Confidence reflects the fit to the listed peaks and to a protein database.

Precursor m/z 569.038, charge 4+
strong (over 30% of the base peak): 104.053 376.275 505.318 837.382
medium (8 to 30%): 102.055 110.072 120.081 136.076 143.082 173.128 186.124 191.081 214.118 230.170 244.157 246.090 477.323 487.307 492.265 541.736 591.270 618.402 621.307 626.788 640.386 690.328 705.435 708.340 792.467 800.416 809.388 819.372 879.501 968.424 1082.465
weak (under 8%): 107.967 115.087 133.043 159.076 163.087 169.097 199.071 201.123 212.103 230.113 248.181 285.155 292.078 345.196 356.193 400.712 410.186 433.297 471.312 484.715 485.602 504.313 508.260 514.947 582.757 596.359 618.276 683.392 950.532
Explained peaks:
376.28: y1
505.32: y2
618.40: y3
705.44: y4
792.47: y5
879.50: y6
950.53: y7
345.20: b1
492.27: b2
621.31: b3
708.34: b4
837.38: b5
968.42: b6
1082.47: b7
487.31: y2-H2O
244.16: y2-H2O++
690.33: b4-H2O
819.37: b5-H2O
809.39: a5
115.09: int. AA-CO
143.08: int. AA
159.08: int. AS
173.13: int. SL-CO
186.12: int. NV-CO
201.12: int. SL
212.10: int. AAS-H2O
214.12: int. NV
230.11: int. AAS
246.09: int. MN
285.16: int. NVA
356.19: int. NVAA
102.06: imm(E)
104.05: imm(M)
120.08: imm(F)
230.17: cleaved tag
Best hit: (tmt)-DFESEMNVAAASSSLEK(tmt)
Match probability: 99%
PTMs: a TMT 6/10/11-plex tag on the N-terminus and a TMT 6/10/11-plex tag on K17
Elemental formula: C91[13C]8H159N21[15N]2O35S
Explained intensity: 74%
Source protein: Skeletal muscle actin 1 (ActSK1, A0A0B5J9E4)
Neutral mass: 2272.123 Da
Cleavage: one end was not made by the enzyme
Order taken from the database: V8-A10

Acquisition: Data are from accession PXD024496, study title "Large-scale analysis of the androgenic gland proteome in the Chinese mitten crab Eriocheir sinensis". Organism of origin: Eriocheir sinensis. The digest was prepared with trypsin. The measurements used Q Exactive HF as the mass spectrometer and HCD for fragmentation.